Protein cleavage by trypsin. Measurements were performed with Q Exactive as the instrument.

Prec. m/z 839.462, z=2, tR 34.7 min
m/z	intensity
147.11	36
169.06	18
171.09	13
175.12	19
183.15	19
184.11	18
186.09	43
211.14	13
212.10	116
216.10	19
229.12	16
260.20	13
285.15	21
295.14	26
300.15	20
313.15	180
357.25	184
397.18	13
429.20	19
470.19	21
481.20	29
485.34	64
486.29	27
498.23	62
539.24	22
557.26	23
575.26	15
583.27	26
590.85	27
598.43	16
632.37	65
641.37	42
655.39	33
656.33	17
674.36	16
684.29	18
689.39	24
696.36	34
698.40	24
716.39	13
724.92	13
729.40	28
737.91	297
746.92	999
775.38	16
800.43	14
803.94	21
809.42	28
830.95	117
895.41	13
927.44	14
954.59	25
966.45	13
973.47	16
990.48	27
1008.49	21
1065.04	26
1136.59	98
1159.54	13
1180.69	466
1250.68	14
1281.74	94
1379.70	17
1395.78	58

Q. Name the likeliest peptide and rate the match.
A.
1. ANPNTPENELLKPLK [99%]

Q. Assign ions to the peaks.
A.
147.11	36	y(1)+
169.06	18	b(2)-NH3+
171.09	13	n/a
175.12	19	n/a
183.15	19	internal PL-CO
184.11	18	internal NP-CO
186.09	43	b(2)+
211.14	13	internal PL
212.10	116	internal NP
216.10	19	internal NT
229.12	16	n/a
260.20	13	y(2)+
285.15	21	n/a
295.14	26	internal PNT-H2O
300.15	20	n/a
313.15	180	internal PNT
357.25	184	y(3)+
397.18	13	b(4)+
429.20	19	n/a
470.19	21	internal PENE
481.20	29	b(5)-NH3+
485.34	64	y(4)+
486.29	27	n/a
498.23	62	b(5)+
539.24	22	internal PNTPE
557.26	23	n/a
575.26	15	n/a
583.27	26	internal PENEL
590.85	27	y(10)++
598.43	16	y(5)+
632.37	65	y(11)-H2O++
641.37	42	y(11)++
655.39	33	n/a
656.33	17	n/a
674.36	16	n/a
684.29	18	n/a
689.39	24	y(12)-H2O++
696.36	34	internal PENELL
698.40	24	y(12)++
716.39	13	n/a
724.92	13	n/a
729.40	28	n/a
737.91	297	y(13)-H2O++
746.92	999	y(13)++
775.38	16	n/a
800.43	14	n/a
803.94	21	y(14)++
809.42	28	n/a
830.95	117	parent-NH3++
895.41	13	n/a
927.44	14	n/a
954.59	25	y(8)+
966.45	13	n/a
973.47	16	n/a
990.48	27	n/a
1008.49	21	n/a
1065.04	26	n/a
1136.59	98	n/a
1159.54	13	n/a
1180.69	466	y(10)+
1250.68	14	n/a
1281.74	94	y(11)+
1379.70	17	n/a
1395.78	58	y(12)+

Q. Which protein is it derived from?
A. Selenoprotein O (AXX17_At5g12450, A0A178U9F5), residues 511 to 525; number of other genes with the same peptide: 5.

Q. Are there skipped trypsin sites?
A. No site was missed.

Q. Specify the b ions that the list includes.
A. b2, b4 and b5.

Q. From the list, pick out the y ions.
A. y1, y2, y3, y4, y5, y8, y10, y11, y12, y13 and y14.